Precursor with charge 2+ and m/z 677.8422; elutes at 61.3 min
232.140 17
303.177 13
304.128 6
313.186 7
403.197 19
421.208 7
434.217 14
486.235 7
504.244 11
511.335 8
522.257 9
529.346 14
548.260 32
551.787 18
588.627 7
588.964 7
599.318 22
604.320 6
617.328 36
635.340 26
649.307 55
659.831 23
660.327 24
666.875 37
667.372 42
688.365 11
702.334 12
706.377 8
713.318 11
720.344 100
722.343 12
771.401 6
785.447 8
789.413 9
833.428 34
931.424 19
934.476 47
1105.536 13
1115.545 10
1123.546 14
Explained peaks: 232.140 is y2 | 303.177 is y3 | 304.128 is b3-H2O | 403.197 is b4-H2O | 421.208 is b4 | 434.217 is y4 | 504.244 is b5-H2O | 522.257 is b5 | 548.260 is y5 | 551.787 is y11-H2O++ | 617.328 is b6-H2O | 635.340 is b6 | 649.307 is y6 | 688.365 is b7-H2O | 702.334 is y7-H2O | 706.377 is b7 | 720.344 is y7 | 789.413 is b8-H2O | 833.428 is y8 | 934.476 is y9 | 1105.536 is b11-H2O | 1123.546 is b11
Interpretation: FSSVTIATNMAGR [99%]
Modified residues: none
Monoisotopic mass: 1353.6711 Da
Share of listed intensity explained: 66%
Bonds covered: 8 of 12
Stretches of unproven order: F1-V4, G12-R13

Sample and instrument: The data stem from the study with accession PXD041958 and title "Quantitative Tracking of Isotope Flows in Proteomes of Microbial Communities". Experimental condition: organism: acid mine drainage microbial community; material: biofilm; time: time point 0; setting: laboratory bioreactor, 40 °C, aerobic. Cleaved with trypsin. Spectra from LTQ Orbitrap Velos, fragmentation method CID.